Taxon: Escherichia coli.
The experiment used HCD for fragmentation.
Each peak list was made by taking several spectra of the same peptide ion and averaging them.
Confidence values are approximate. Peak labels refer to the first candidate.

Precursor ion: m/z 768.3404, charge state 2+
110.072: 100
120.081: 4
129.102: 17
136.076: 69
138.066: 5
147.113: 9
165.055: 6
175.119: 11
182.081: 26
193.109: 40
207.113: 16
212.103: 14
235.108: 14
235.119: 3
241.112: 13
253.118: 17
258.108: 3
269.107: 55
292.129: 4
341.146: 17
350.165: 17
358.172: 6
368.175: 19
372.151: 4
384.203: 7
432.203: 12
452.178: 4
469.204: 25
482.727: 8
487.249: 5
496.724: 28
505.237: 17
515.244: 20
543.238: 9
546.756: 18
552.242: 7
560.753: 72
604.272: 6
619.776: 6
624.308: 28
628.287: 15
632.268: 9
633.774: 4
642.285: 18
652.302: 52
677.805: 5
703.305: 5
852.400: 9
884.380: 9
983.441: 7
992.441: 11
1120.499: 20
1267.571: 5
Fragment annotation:
mz,ion
182.08,y1
253.12,y2
884.38,y7
1267.57,y10
269.11,b2
368.18,b3
515.24,b4
652.30,b5
432.20,b7²⁺
992.44,b8
496.72,b8²⁺
1120.50,b9
560.75,b9²⁺
642.29,b10²⁺
677.81,b11²⁺
235.11,y2-H2O
350.17,b3-H2O
552.24,b9-NH3²⁺
633.77,b10-NH3²⁺
241.11,a2
487.25,a4
624.31,a5
212.10,int(PN)
235.12,int(HP)
258.11,int(EQ)
292.13,int(QY)
341.15,int(PNE)
372.15,int(NEQ)
384.20,int(VFH)
469.20,int(PNEQ)
632.27,int(PNEQY)
703.31,int(PNEQYA)
110.07,imm H
120.08,imm F
136.08,imm Y
Candidate: HMVFHPNEQYAY
Estimated confidence: 99%
Competing matches: -
PTMs: none
Matched intensity: 77%
Cleavages seen: 9 of 11
Source protein: 6-phosphogluconolactonase (pgl, P52697)
Location: 180-191
Protein's organism: Escherichia coli
Order not fixed by the main ion series: H1-M2, P6-N7